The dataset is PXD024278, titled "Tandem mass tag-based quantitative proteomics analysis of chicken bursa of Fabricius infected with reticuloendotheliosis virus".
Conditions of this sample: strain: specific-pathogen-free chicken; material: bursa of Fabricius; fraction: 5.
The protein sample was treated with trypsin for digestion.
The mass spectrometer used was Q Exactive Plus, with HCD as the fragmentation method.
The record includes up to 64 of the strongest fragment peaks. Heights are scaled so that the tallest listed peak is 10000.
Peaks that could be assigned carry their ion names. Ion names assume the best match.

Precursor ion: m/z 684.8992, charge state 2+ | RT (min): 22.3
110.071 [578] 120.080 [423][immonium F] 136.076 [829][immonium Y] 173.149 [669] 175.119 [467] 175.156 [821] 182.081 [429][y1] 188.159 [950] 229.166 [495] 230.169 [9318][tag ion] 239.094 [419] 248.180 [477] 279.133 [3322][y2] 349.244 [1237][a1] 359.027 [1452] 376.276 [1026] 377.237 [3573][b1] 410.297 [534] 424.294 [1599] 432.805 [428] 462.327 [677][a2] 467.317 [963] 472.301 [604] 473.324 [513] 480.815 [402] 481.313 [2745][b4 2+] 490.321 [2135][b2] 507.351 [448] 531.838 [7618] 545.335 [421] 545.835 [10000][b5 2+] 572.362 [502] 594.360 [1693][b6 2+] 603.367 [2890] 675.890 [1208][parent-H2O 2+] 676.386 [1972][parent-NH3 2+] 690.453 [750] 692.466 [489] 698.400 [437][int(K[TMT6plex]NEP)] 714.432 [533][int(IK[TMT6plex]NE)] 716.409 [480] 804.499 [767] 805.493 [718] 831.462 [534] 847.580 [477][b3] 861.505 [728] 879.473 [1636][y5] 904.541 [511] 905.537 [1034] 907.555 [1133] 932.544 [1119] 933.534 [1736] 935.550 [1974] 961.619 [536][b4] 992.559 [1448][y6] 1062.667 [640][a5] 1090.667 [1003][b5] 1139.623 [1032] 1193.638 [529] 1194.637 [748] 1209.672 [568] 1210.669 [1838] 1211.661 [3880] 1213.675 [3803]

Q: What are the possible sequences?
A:
1) [TMT6plex]-FIK[TMT6plex]NEPY: 0.95

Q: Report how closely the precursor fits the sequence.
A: The expected m/z is 684.9000, making the error -1.2 ppm.

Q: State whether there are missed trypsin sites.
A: 1, namely after K3.

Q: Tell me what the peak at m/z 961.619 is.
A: The ion observed at m/z 961.619 is b4. It represents the first 4 residues (FIKN), charge 1+.